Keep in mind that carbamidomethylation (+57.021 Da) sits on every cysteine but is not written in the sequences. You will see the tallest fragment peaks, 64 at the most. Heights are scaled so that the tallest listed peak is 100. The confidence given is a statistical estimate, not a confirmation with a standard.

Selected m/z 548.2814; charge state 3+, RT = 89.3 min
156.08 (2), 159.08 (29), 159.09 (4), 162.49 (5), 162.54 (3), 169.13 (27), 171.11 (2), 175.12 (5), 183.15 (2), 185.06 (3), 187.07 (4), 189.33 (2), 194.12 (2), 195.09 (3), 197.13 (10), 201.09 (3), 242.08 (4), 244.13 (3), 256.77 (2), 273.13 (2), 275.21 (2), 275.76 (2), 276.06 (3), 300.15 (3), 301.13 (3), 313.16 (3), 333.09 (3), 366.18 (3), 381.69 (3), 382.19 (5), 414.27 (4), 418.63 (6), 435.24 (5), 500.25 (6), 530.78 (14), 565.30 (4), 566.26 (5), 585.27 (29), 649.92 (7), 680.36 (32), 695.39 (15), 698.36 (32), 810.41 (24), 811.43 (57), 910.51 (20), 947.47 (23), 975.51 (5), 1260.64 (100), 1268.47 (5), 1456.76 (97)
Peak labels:
275.21  y(2) +KK
435.24  y(3) +C
695.39  y(5) +LF
810.41  y(6) +D
947.47  y(7) +H
530.78  y(8)²⁺ +L
1260.64  y(10) +AE
680.36  y(11)²⁺ +V
1456.76  y(12) +P
187.07  b(2) +DA
159.08  a(2)
169.13  int PV-CO
171.11  int VA
197.13  int PV
201.09  int AE
300.15  int VAE
366.18  int LHD
Leading candidate: DAPVAELHDLFCKK (0.99)
Monoisotopic mass: 1641.8185 Da | Intensity explained: 62% | Bond coverage: 9 of 13 | Neutral mass: 1641.822 Da | Order not shown by the fragments: D1-A2, A5-E6, L10-F11

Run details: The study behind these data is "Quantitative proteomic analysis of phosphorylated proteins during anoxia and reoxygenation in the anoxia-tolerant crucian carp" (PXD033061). Sampled organism(s): Carassius carassius. Conditions of this sample: material: brain; extract: phosphopeptides (TiO2 enrichment). Digest: trypsin. MS instrument: Q Exactive.